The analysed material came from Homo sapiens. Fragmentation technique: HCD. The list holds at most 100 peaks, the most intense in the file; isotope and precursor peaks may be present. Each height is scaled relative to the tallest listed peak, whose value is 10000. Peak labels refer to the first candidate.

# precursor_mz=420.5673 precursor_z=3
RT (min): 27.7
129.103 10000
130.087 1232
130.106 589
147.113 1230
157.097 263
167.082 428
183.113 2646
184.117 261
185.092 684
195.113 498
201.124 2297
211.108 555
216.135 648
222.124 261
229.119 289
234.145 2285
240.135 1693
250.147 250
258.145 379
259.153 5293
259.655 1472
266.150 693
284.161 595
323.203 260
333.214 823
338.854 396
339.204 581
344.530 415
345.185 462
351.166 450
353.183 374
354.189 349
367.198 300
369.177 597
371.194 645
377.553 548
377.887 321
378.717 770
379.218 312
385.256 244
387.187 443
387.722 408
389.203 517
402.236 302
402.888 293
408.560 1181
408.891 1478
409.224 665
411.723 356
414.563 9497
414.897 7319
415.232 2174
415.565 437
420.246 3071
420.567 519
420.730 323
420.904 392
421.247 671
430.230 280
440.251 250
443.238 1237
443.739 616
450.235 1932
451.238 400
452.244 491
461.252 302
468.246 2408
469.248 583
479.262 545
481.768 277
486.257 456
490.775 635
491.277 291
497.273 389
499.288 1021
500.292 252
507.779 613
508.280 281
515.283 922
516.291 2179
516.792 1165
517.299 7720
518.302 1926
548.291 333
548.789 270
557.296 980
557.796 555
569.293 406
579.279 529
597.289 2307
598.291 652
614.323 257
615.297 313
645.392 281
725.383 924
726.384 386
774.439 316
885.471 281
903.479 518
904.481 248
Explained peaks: y1 +K at 147.113; y2 +S at 234.145; y3 +V at 333.214; y5 +PS at 517.299; y5^2+ at 259.153; y6 +K at 645.392; y6^2+ at 323.203; y7 +E at 774.439; y7^2+ at 387.722; y8 +E at 903.479; y8^2+ at 452.244; y9^2+ +K at 516.291; y9^3+ at 344.530; y10^3+ +V at 377.553; b2 +EV at 229.119; b4 +KE at 486.257; b5 +E at 615.297; b10^2+ at 557.296; y1-H2O at 129.103; y1-NH3 at 130.087; y2-H2O at 216.135; y4-H2O at 402.236; y5-H2O at 499.288; y5-H2O^2+ at 250.147; y7-H2O^2+ at 378.717; y8-H2O at 885.471; y8-H2O^2+ at 443.238; y9-NH3^2+ at 507.779; b2-H2O at 211.108; b3-H2O at 339.204; b4-H2O at 468.246; b5-H2O at 597.289; b6-H2O at 725.383; b7-H2O^2+ at 411.723; b10-H2O^2+ at 548.291; a2 at 201.124; parent-H2O^3+ at 414.563; parent^3+ at 420.567; int. PS-CO at 157.097; int. PS-H2O at 167.082; int. PS at 185.092; int. KE-H2O at 240.135; int. KE at 258.145; int. PSV-H2O at 266.150; int. PSV at 284.161; int. KEE-H2O at 369.177; int. PSVS at 371.194; int. KEE at 387.187; int. KEEK at 515.283; y1-H2O isotope at 130.106; y5^2+ isotope at 259.655; y10^3+ isotope at 377.887; y7-H2O^2+ isotope at 379.218; parent-H2O^3+ isotope at 414.897; parent-H2O^3+ 2nd isotope at 415.232; parent-H2O^3+ 3rd isotope at 415.565; parent^3+ isotope at 420.904; y8-H2O^2+ isotope at 443.739; b4-H2O isotope at 469.248; y5-H2O isotope at 500.292; y9-NH3^2+ isotope at 508.280; y9^2+ isotope at 516.792; y5 isotope at 518.302; b10-H2O^2+ isotope at 548.789; b10^2+ isotope at 557.796; b5-H2O isotope at 598.291; b6-H2O isotope at 726.384; y8 isotope at 904.481
Best match: EVKEEKPSVSK
Confidence: secure
Molecular formula: C54H94N14O20 | Calculated mass: 1258.6769 Da | Precursor mass error: +2.5 ppm | Intensity explained: 81% | Protein: Band 4.1-like protein 2 (EPB41L2, O43491) | Protein positions: 142-152 | Residues the ladder does not order: P7-S8